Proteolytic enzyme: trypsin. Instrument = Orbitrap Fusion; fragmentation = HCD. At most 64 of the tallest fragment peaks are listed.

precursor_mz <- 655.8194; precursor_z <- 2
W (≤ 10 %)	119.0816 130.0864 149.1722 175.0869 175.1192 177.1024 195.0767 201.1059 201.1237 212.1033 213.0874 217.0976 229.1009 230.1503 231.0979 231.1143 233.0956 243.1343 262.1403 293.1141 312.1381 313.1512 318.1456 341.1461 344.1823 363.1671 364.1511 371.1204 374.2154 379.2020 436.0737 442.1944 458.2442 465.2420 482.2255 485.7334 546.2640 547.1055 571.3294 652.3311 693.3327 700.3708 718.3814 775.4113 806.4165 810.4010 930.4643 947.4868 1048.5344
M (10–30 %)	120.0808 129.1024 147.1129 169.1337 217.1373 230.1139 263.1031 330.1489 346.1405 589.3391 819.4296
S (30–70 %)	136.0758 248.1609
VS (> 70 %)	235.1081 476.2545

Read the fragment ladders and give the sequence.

Precursor (2+) at m/z 655.8194: neutral mass 1309.624 Da.

y series, read from the C-terminus, starting from water plus a proton (19.018):
y1 147.1129: +128.0951 = K
y2 248.1609: +101.0480 = T
y3 379.2020: +131.0411 = M
y4 476.2545: +97.0525 = P
y5 589.3391: +113.0846 = L/I
y6 718.3814: +129.0423 = E
y7 819.4296: +101.0482 = T
y8 947.4868: +128.0572 = Q
y9 1048.5344: +101.0476 = T
From the final y ion to the whole peptide (MH+): 262.10 = tentatively D + F, or M + M, order unknown

Reading from the N-terminal end, the b series starts at a proton (1.007):
b2 263.1031: +262.0958 = tentatively D + F, or M + M, order unknown
b3 364.1511: +101.0480 = T

Result: [262.0958]TQTELPMTK, incomplete where a mass is shown. Leu and Ile weigh the same, so both are written L.

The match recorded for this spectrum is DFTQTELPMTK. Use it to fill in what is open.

- DF: calculated 262.095, observed 262.0958
Its calculated mass is 1309.622 Da, and the precursor gives 1309.624.

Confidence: almost certain
Assignments:
- 120.0808: F immonium
- 129.1024: y1-H2O
- 130.0864: y1-NH3
- 147.1129: y1
- 201.1059: int(PM-CO)
- 212.1033: int(TQ-H2O)
- 213.0874: int(TE-H2O)
- 229.1009: int(PM)
- 230.1139: int(TQ)
- 230.1503: y2-H2O
- 231.0979: int(TE)
- 233.0956: int(MT)
- 235.1081: a2
- 243.1343: int(EL)
- 248.1609: y2
- 263.1031: b2
- 312.1381: int(PMT-H2O)
- 330.1489: int(PMT)
- 344.1823: int(TEL)
- 346.1405: b3-H2O
- 364.1511: b3
- 379.2020: y3
- 458.2442: y4-H2O
- 465.2420: y8-H2O²⁺
- 476.2545: y4
- 571.3294: y5-H2O
- 589.3391: y5
- 700.3708: y6-H2O
- 718.3814: y6
- 819.4296: y7
- 930.4643: y8-NH3
- 947.4868: y8
- 1048.5344: y9
Probably mixed in: EDMQLFGDAQR [z=2] - y1 175.1192, y3 374.2154, y5 546.2640, y6 693.3327, y7 806.4165